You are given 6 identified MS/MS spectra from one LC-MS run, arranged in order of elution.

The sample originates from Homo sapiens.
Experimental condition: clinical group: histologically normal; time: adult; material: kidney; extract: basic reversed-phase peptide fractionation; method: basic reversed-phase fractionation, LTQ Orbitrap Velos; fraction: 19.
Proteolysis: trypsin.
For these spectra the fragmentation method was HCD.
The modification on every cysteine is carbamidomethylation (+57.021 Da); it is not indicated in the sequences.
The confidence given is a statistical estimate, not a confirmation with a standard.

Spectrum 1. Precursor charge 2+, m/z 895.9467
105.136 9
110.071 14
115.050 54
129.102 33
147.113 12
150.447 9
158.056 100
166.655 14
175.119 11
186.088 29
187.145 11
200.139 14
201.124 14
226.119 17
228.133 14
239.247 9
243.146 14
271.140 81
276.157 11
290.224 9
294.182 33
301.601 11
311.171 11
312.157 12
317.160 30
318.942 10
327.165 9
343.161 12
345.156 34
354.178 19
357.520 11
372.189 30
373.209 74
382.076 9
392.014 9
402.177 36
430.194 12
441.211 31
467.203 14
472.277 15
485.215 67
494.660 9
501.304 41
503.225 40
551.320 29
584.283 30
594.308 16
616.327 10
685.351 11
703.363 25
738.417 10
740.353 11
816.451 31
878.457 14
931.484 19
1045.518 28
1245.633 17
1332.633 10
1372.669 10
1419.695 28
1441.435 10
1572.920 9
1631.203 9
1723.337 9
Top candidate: (+43.01)-NLTSSSLNDISDKPEK [99%]
Elemental formula: C73H123N21O31; Theoretical neutral mass: 1789.8694 Da; Bond coverage: 12 of 15; Precursor neutral mass: 1789.879 Da; Residues the ladder does not order: S6-L7, N8-D9
Ions assigned:
158.056	b1
271.140	b2
373.209	y3
501.304	y4
129.102	y1-H2O
816.451	y7
441.211	b4-H2O
372.189	b3
1419.695	y13
1045.518	y9
703.363	y6
354.178	b3-H2O
1245.633	y11
200.139	int. LN-CO
228.133	int. LN
243.146	a2
201.124	int. SL
430.194	int. SLND
343.161	int. LND
147.113	y1
685.351	y6-H2O
276.157	y2
616.327	y5

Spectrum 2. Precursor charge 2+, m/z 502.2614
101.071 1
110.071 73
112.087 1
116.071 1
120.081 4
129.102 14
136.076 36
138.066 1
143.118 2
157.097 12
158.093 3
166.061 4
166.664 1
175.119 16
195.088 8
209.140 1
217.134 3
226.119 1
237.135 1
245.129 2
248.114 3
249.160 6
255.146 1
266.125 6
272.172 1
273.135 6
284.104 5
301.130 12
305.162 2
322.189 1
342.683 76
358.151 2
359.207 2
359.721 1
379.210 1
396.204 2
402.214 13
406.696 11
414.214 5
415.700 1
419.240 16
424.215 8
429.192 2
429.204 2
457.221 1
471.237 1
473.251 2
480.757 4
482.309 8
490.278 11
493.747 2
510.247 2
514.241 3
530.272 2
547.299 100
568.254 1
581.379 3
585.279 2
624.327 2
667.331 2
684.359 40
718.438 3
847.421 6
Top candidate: (+43.01)-LYHGAPFR [99%]
Elemental formula: C47H66N14O11; Theoretical neutral mass: 1002.5035 Da; Bond coverage: 7 of 7; Precursor neutral mass: 1002.508 Da; Residues the ladder does not order: none
Ions assigned:
547.299	y5
342.683	y6(2+)
110.071	imm H
684.359	y6
136.076	imm Y
419.240	y3
175.119	y1
129.102	a1
402.214	y3-NH3
301.130	int. YH
157.097	b1
490.278	y4
195.088	int. HG
424.215	y7(2+)
847.421	y7
266.125	int. HGA
273.135	int. YH-CO
120.081	imm F
158.093	y1-NH3
514.241	b4
217.134	int. PF-CO
667.331	y6-NH3
245.129	int. PF
585.279	b5
493.747	precursor-NH3(2+)
473.251	y4-NH3
358.151	int. YHG
530.272	y5-NH3
429.192	int. YHGA
305.162	y2-NH3
457.221	b3
112.087	imm R-NH3
415.700	y7-NH3(2+)
226.119	int. GAP
322.189	y2

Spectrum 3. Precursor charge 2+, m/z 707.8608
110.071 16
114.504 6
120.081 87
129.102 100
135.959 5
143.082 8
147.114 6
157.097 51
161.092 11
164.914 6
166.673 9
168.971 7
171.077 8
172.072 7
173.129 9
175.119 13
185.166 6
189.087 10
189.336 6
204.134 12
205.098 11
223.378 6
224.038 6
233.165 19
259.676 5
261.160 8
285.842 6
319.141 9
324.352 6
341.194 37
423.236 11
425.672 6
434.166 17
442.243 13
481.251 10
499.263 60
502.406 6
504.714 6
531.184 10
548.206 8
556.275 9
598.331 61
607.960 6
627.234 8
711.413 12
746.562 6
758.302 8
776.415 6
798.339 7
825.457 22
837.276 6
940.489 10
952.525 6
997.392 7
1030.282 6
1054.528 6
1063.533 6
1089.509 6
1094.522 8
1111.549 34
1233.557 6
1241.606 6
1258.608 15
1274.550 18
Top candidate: (+43.01)-IFGNDNIVGTHGK [99%]
Elemental formula: C61H95N19O20; Theoretical neutral mass: 1413.7001 Da; Bond coverage: 12 of 12; Precursor neutral mass: 1413.707 Da; Residues the ladder does not order: none
Ions assigned:
129.102	a1
120.081	imm F
598.331	y6
499.263	y5
157.097	b1
341.194	y3
1111.549	y11
825.457	y8
434.166	int. FGND
110.071	imm H
1258.608	y12
442.243	y4
711.413	y7
204.134	y2
205.098	int. FG
481.251	y5-H2O
940.489	y9
556.275	y11(2+)
319.141	int. FGN
1094.522	y11-NH3
172.072	int. GN
147.114	y1
1054.528	y10

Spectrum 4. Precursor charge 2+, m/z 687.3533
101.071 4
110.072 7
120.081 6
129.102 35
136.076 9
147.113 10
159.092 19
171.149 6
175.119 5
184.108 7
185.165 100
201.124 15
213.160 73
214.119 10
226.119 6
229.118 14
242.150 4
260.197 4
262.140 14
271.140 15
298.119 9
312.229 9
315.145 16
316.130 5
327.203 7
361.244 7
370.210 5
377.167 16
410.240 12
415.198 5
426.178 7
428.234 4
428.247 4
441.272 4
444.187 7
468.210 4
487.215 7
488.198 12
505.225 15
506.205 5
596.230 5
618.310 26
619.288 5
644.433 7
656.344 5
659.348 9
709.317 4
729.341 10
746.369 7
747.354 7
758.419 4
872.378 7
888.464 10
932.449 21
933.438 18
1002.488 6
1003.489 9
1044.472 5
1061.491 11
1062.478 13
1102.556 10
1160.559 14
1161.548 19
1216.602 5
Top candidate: LVVEWQ(+0.98)LQDDK [98%]
Elemental formula: C62H96N14O21; Theoretical neutral mass: 1372.6874 Da; Bond coverage: 9 of 10; Precursor neutral mass: 1372.692 Da; Residues the ladder does not order: L1-V2
Ions assigned:
185.165	a2
213.160	b2
129.102	y1-H2O
618.310	y5
1161.548	y9
159.092	imm W
933.438	y7
377.167	y3
201.124	int. VE-CO
505.225	y4
262.140	y2
229.118	int. VE
1062.478	y8
488.198	y4-NH3
729.341	y6-H2O
147.113	y1
298.119	int. EW-H2O
312.229	b3
487.215	y4-H2O
747.354	y6
1044.472	y8-H2O
415.198	int. VEW
316.130	int. EW
441.272	b4
101.071	imm Q
242.150	int. LQ

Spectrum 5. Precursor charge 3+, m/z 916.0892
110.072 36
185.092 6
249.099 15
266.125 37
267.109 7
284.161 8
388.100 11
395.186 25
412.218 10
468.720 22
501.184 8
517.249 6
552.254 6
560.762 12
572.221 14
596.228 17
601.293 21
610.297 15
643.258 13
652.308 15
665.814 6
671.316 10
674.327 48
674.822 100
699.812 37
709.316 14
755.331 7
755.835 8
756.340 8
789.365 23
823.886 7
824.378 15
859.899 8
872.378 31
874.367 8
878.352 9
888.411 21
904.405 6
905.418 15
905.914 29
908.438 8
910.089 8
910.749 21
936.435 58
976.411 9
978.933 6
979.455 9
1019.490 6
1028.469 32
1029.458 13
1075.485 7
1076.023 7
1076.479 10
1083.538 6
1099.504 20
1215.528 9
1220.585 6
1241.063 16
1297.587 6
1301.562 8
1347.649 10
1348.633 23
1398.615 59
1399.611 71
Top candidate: HQGSELHFPSVQ(+0.98)PSDAGVYICTCR [99%]
Elemental formula: C117H176N34O39S2; Theoretical neutral mass: 2745.2275 Da; Bond coverage: 15 of 23; Precursor neutral mass: 2745.246 Da; Residues the ladder does not order: H1-Q2, G3-L6, S14-D15, C21-R24
Ions assigned:
674.822	b12(2+)
1399.611	y12 13C
1398.615	y12
936.435	b8
266.125	b2
699.812	y12(2+)
110.072	imm H
1028.469	y8
872.378	y6
905.914	y16(2+)
395.186	b7(2+)
789.365	b7
1348.633	b12
468.720	b8(2+)
601.293	b11-H2O(2+)
888.411	b17(2+)
1099.504	y9
596.228	y4
1241.063	y22(2+)
610.297	b11(2+)
824.378	b15(2+)
249.099	b2-NH3
652.308	b6
709.316	y5
560.762	b10(2+)
979.455	y17(2+)
859.899	b16(2+)
756.340	y13-H2O(2+) 13C2
908.438	a8
755.835	y13-H2O(2+) 13C
1301.562	y11
910.089	precursor-H2O(3+)
284.161	int. PSV
755.331	y13-H2O(2+)
1076.023	b20(2+)
552.254	b10-NH3(2+)
185.092	int. PS
517.249	b9(2+)
665.814	b12-H2O(2+)

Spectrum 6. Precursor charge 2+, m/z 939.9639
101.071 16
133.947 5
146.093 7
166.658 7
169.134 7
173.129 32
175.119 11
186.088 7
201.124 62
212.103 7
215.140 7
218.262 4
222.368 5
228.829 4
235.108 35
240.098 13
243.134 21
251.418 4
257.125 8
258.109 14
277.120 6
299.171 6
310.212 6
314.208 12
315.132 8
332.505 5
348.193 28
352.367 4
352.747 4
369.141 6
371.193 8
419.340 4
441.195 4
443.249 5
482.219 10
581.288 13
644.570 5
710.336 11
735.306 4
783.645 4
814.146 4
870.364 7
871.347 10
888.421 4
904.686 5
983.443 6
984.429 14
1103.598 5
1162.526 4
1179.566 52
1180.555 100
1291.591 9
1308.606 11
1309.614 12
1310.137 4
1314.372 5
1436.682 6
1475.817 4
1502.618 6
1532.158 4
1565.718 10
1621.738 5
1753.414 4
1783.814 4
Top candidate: TVIEQQ(+0.98)PVLCEVFCR [98%]
Elemental formula: C81H131N21O26S2; Theoretical neutral mass: 1877.9016 Da; Bond coverage: 11 of 14; Precursor neutral mass: 1877.913 Da; Residues the ladder does not order: T1-V2, P7-V8, F13-C14
Ions assigned:
201.124	b2
1179.566	y9
173.129	a2
101.071	imm Q
581.288	y4
314.208	b3
1309.614	y10 13C
1308.606	y10
175.119	y1
710.336	y5
482.219	y3
1565.718	y12
1291.591	y10-NH3
371.193	int. IEQ
870.364	y6
1436.682	y11
983.443	y7
310.212	int. PVL
443.249	b4
1162.526	y9-NH3